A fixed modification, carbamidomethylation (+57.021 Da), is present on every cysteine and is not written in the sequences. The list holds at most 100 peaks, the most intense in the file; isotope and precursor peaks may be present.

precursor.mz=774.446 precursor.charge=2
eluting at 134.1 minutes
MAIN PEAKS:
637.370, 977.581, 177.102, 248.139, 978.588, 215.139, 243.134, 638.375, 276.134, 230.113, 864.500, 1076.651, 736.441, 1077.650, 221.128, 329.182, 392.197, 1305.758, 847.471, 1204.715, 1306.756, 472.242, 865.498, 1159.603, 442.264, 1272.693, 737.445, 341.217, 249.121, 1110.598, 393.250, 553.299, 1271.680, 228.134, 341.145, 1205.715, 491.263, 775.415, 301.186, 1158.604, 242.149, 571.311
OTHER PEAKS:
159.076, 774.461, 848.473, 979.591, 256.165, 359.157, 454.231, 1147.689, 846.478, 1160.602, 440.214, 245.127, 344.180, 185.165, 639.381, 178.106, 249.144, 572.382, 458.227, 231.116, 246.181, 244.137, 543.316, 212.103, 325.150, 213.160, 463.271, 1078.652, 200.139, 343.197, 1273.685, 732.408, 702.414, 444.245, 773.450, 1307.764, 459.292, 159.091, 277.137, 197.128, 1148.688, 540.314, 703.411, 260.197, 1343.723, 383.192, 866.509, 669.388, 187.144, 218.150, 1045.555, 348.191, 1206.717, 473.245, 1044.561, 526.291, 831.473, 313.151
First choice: LETGAVIQVPFFVK - very high, 99%
Mods: none | Cleavages seen: 11 of 13 | Organism: Aquifex aeolicus | Measured neutral mass: 1546.877 Da
Peaks accounted for:
246.18: y2
393.25: y3
540.31: y4
637.37: y5
736.44: y6
864.50: y7
977.58: y8
1076.65: y9
1147.69: y10
1204.72: y11
1305.76: y12
243.13: b2
344.18: b3
472.24: b5
571.31: b6
847.47: y7-NH3
383.19: b4-H2O
454.23: b5-H2O
553.30: b6-H2O
215.14: a2
444.25: a5
543.32: a6
159.08: int. TG
185.17: int. VI-CO
197.13: int. VP
200.14: int. QV-CO
212.10: int. TGA-H2O
213.16: int. VI
228.13: int. QV
230.11: int. TGA
242.15: int. IQ
245.13: int. PF
329.18: int. TGAV
341.22: int. VIQ
359.16: int. ETGA
392.20: int. PFF
491.26: int. VPFF
231.12: int. TGA isotope
244.14: b2 isotope
473.25: b5 isotope
638.38: y5 isotope
639.38: y5 2nd isotope
737.45: y6 isotope
848.47: y7-NH3 isotope
865.50: y7 isotope
866.51: y7 2nd isotope
978.59: y8 isotope
979.59: y8 2nd isotope
1077.65: y9 isotope
1078.65: y9 2nd isotope
1148.69: y10 isotope
1205.72: y11 isotope
1206.72: y11 2nd isotope
1306.76: y12 isotope
1307.76: y12 2nd isotope

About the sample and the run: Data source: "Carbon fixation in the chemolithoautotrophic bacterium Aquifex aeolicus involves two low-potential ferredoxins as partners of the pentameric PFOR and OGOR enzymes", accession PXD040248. Source species: Aquifex aeolicus. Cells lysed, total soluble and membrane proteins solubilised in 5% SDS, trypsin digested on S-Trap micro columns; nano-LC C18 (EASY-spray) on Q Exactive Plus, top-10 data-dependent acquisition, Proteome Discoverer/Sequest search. Sample conditions: strain: VF5; material: cells; medium: SME mineral medium with H2/CO2 and thiosulfate; time: late exponential phase; extract: soluble fraction. The protease here was trypsin. The technique used to fragment the peptides was HCD.